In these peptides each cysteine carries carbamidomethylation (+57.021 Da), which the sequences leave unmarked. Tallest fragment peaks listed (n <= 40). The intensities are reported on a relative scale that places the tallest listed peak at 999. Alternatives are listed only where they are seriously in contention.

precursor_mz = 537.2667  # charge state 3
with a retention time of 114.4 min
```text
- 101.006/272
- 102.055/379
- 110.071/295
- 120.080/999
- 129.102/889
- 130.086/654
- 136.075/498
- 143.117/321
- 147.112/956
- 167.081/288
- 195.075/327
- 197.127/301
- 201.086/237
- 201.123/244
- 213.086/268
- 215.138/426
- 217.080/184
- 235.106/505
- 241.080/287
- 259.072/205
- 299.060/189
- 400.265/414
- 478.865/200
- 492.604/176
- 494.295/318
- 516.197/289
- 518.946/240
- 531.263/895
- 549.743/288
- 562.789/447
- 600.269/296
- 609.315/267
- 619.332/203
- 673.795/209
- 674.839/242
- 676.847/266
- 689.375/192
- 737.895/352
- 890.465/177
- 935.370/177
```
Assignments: 147.112 y1; 197.127 y3(2+); 494.295 y4; 609.315 y5; 562.789 y9(2+); 619.332 y10(2+); 676.847 y11(2+); 129.102 y1-H2O; 130.086 y1-NH3; 241.080 b2-NH3; 549.743 b9-H2O(2+); 600.269 b10-H2O(2+); 531.263 p-H2O(3+); 217.080 N(deam)T internal; 102.055 Imm-E; 120.080 Imm-F
Shortlist:
1. QEDLMREVN(deam)TFVK	0.99
Formula: C69H112N18O24S
Monoisotopic mass: 1608.7818 Da
Precursor error: -2.2 ppm
Order not shown by the fragments: Q1-E2, M5-V8, F11-V12

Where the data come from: Organism of origin: Homo sapiens. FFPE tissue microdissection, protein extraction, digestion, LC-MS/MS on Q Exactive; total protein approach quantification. Sample conditions: material: colorectal tissue, microdissected cells (FFPE); clinical group: adenoma. Cleavage enzyme: trypsin. MS2 fragmentation method: HCD.